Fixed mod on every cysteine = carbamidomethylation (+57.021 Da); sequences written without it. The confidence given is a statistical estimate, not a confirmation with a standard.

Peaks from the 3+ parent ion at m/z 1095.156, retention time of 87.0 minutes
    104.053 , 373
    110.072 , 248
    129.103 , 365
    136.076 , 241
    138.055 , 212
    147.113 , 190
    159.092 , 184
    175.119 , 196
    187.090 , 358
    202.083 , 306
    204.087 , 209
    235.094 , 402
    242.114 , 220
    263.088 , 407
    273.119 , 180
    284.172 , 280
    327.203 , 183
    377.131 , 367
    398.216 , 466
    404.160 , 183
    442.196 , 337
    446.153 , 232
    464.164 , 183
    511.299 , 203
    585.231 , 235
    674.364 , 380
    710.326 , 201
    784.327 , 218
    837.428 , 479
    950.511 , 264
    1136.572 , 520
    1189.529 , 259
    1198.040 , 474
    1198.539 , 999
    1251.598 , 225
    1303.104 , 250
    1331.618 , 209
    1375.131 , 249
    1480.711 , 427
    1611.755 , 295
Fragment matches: {"147.113": "y1", "284.172": "y2", "398.216": "y3", "511.299": "y4", "674.364": "y5", "837.428": "y6", "950.511": "y7", "1136.572": "y9", "1251.598": "y10", "1480.711": "y12", "1611.755": "y13", "1198.040": "y20^2+", "1303.104": "y22^2+", "1331.618": "y23^2+", "1375.131": "y24^2+", "263.088": "b2", "377.131": "b3", "464.164": "b4", "129.103": "y1-H2O", "1189.529": "y20-NH3^2+", "446.153": "b4-H2O", "235.094": "a2", "202.083": "NS internal", "242.114": "SGP internal", "273.119": "NSA internal", "404.160": "MNSA internal", "585.231": "PDGWE internal", "104.053": "M immonium", "110.072": "H immonium", "136.076": "Y immonium", "159.092": "W immonium", "1198.539": "y20^2+ iso1"}
Interpretation: MMNSASGPLPDGWEQAMTQDGEIYYINHK (0.99)
Theoretical neutral mass: 3282.4420 Da
Matched intensity: 84%
Cleavages seen: 18 of 28
Species: Homo sapiens

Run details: The sample originates from Homo sapiens. Experimental condition: material: kidney tissue; method: LC-MS/MS, Q Exactive HF. These are HCD spectra.